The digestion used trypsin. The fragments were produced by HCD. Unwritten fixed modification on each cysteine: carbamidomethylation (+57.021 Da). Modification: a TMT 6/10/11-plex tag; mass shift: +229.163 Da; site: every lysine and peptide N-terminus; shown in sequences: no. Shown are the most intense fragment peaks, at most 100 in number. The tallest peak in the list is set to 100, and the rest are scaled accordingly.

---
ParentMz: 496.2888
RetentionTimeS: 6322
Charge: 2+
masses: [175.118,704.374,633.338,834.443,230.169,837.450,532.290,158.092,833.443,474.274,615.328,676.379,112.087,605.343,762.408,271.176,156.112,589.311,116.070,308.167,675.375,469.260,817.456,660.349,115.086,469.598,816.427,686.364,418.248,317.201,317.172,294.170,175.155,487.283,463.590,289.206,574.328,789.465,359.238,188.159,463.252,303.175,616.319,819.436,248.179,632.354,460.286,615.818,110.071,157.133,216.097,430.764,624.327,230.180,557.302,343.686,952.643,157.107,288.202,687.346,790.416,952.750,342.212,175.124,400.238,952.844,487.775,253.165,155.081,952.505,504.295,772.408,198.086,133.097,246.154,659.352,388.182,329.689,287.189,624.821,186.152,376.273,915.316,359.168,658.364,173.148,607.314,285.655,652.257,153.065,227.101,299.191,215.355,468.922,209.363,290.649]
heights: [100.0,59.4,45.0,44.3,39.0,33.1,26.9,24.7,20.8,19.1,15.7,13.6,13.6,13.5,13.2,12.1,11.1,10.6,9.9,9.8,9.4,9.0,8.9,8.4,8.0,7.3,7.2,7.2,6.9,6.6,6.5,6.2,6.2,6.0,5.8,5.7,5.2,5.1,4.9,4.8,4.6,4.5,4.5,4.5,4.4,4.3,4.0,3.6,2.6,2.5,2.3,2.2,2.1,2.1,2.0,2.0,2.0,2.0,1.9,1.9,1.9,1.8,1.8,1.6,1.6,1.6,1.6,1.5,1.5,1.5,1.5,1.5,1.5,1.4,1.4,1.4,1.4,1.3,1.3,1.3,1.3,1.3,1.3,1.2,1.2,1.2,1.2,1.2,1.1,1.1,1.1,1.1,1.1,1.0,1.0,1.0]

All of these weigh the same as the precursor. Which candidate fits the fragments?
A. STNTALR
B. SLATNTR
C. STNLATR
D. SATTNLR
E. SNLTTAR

A. Matching the b and y ions to the spectrum gives 12 for A, 4 for B, 8 for C, 6 for D and 5 for E.

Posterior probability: 0.99
Ion assignments:
y1+	175.118
y2+	288.202
y3+	359.238
y4+	460.286
y5+	574.328
y6+	675.375
b1+	317.201
b2+	418.248
b3+	532.290
b4+	633.338
b5+	704.374
b6+	817.456
y1-H2O+	157.107
y1-NH3+	158.092
y2-NH3+	271.176
y3-NH3+	342.212
y5-NH3+	557.302
b2-H2O+	400.238
b4-H2O+	615.328
b5-H2O+	686.364
b5-NH3+	687.346
a1+	289.206
a3+	504.295
a4+	605.343
a5+	676.379
a6+	789.465
parent-H2O++	487.283
parent-NH3++	487.775
int. TN-H2O	198.086
int. TN	216.097
int. TNTA	388.182
immonium R-NH3	112.087
intact tag	230.169